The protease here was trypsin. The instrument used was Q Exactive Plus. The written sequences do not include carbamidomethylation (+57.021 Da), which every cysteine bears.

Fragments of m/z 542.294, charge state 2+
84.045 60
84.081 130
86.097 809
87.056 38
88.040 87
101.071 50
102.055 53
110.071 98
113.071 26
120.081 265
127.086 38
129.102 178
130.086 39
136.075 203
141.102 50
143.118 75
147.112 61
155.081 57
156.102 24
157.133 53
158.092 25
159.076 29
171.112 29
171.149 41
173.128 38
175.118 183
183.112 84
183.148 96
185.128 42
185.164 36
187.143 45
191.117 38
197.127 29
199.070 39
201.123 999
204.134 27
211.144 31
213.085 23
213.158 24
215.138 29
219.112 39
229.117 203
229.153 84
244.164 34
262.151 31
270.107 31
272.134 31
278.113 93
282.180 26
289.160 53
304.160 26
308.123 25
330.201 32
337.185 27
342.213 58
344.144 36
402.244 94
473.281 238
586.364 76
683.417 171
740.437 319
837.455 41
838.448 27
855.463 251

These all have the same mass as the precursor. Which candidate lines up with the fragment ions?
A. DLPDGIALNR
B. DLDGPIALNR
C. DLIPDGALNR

The answer is B, DLDGPIALNR. The b and y ion matches total 7 for A, 11 for B and 6 for C.

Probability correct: 99%
Fragment matches: [(201.12, "a2"), (86.10, "L/I immonium"), (740.44, "y7"), (855.46, "y8"), (473.28, "y4"), (229.12, "b2"), (175.12, "y1"), (683.42, "y6"), (183.15, "internal PI-CO"), (402.24, "y3"), (88.04, "a1"), (586.36, "y5"), (342.21, "y6(2+)"), (155.08, "internal GP"), (157.13, "internal IA-CO"), (289.16, "y2"), (185.13, "internal IA"), (837.46, "y8-H2O"), (127.09, "internal GP-CO"), (87.06, "N immonium"), (344.14, "b3"), (211.14, "internal PI"), (270.11, "internal DGP"), (272.13, "y2-NH3"), (282.18, "internal PIA"), (158.09, "y1-NH3")]